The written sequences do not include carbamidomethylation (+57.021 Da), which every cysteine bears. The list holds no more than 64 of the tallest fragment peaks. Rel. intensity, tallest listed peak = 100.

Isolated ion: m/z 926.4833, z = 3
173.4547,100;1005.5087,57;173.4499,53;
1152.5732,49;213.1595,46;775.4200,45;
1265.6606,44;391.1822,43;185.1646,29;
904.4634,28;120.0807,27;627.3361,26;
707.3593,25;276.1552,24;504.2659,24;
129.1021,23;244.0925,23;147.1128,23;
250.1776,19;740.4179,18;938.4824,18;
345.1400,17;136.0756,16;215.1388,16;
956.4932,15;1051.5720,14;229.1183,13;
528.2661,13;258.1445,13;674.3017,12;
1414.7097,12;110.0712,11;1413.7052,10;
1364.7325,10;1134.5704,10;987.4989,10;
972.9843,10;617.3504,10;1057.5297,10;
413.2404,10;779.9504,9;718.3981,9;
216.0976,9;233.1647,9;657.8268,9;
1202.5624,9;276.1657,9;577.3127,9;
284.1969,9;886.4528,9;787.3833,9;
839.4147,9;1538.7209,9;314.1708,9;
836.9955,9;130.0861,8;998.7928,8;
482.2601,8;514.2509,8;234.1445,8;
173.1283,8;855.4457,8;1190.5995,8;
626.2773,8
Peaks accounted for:
147.1128	y1 +K
276.1552	y2 +E
391.1822	y3 +D
504.2659	y4 +I
617.3504	y5 +L
718.3981	y6 +T
775.4200	y7 +G
904.4634	y8 +E
1005.5087	y9 +T
1152.5732	y10 +F
1265.6606	y11 +L
1364.7325	y12 +V
213.1595	b2 +VL
284.1969	b3 +A
413.2404	b4 +E
528.2661	b5 +D
627.3361	b6 +V
740.4179	b7 +I
855.4457	b8 +D
956.4932	b9 +T
1413.7052	b13
129.1021	y1-H2O
130.0861	y1-NH3
258.1445	y2-H2O
886.4528	y8-H2O
987.4989	y9-H2O
1134.5704	y10-H2O
938.4824	b9-H2O
1051.5720	b10-H2O
185.1646	a2
215.1388	internal TI
216.0976	internal TN
229.1183	internal ID
244.0925	internal NE
314.1708	internal LAE
345.1400	internal TNE
120.0807	Imm-F
1414.7097	b13+i
Suggested sequence: VLAEDVIDTITNEVLFTEGTLIDEK
Assignment confidence: 0.99
Modifications: none
Formula: C123H201N27O45
Monoisotopic mass: 2776.4270 Da
Error: +0.4 ppm
Bond coverage: 20 of 24
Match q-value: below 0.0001
Source protein: DNA-directed RNA polymerase subunit beta' (rpoC, A0AA86AKX5)
Organism: Sulfurospirillum multivorans
Residues the ladder does not order: V1-L2, I10-E13

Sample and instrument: Organisms in this study: Sulfurospirillum multivorans and Sulfurospirillum cavolei NBRC 109482. Sample details: material: cells; extract: crude extract, short SDS gel cleanup. The peptides result from digestion with trypsin. Data were collected with HCD fragmentation on Orbitrap Fusion.